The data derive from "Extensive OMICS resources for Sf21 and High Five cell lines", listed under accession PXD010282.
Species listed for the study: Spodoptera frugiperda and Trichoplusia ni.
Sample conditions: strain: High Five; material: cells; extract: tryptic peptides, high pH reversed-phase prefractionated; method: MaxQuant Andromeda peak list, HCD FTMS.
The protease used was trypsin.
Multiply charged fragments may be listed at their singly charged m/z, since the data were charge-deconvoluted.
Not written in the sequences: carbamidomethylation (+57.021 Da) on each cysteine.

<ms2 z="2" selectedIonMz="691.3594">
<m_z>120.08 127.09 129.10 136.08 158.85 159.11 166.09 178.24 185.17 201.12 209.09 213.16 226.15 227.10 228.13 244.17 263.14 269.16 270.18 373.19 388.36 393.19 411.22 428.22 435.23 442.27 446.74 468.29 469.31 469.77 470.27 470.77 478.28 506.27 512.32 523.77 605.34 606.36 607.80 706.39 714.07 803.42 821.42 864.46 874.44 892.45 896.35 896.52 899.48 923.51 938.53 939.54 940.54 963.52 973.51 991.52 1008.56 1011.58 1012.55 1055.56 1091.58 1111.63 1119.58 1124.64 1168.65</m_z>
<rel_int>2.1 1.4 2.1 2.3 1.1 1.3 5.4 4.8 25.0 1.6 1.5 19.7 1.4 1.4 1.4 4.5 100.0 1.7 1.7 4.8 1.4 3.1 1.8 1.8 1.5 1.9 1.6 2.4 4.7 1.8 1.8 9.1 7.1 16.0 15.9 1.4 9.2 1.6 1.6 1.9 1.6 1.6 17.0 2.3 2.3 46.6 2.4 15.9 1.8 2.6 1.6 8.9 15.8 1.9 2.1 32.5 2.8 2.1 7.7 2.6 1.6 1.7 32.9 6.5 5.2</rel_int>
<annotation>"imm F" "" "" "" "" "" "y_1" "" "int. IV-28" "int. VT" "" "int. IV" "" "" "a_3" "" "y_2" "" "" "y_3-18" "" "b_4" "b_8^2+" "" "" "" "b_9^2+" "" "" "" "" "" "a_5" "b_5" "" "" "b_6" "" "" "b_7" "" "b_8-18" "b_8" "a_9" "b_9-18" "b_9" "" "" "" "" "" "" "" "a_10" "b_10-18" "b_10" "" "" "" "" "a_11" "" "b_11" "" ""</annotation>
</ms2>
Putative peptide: APSHIVTDAVQPF, probability 99%
Chemical formula: C63H96N16O19
Theoretical neutral mass: 1380.7038 Da
Precursor mass error: +0.3 ppm
Share of listed intensity explained: 69%
Bonds covered: 9 of 12
From protein: ubiquitinyl hydrolase 1 (LOC113501340, A0A7E5WC24)
Location: 948-960
Species: Trichoplusia ni
Stretches of unproven order: A1-H4